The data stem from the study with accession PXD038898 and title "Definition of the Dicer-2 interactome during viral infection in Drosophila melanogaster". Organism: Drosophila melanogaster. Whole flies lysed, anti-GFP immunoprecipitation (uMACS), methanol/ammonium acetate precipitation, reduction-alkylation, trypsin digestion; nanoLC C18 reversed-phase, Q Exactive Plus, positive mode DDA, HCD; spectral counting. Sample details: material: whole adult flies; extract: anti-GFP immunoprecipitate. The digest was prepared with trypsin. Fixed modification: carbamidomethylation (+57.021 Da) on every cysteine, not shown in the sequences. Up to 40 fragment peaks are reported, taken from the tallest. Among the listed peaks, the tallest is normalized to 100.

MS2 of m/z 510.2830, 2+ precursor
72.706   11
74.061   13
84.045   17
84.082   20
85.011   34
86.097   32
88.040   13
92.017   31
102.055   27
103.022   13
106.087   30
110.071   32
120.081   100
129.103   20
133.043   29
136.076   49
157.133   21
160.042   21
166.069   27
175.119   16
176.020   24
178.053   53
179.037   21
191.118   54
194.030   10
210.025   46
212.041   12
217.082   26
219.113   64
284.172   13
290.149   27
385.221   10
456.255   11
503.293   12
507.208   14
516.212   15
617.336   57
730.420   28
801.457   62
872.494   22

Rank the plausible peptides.
FAAINSQIR
Match probability: 99%

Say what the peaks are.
{"120.081": "immonium F", "219.113": "b2", "801.457": "y7", "617.336": "y5", "191.118": "a2", "86.097": "immonium L/I", "730.420": "y6", "290.149": "b3", "872.494": "y8", "84.045": "immonium Q-NH3", "175.119": "y1", "503.293": "y4", "385.221": "b4-H2O"}

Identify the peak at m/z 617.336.
m/z 617.336 is y5: the last 5 residues (NSQIR), charge 1+.

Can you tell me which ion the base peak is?
m/z 120.081 is identified as immonium F, representing the immonium ion of phenylalanine.

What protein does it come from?
Mediator of RNA polymerase II transcription subunit 27 (MED27, Q9VNG0), residues 49 to 57.

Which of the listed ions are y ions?
y1, y4, y5, y6, y7 and y8.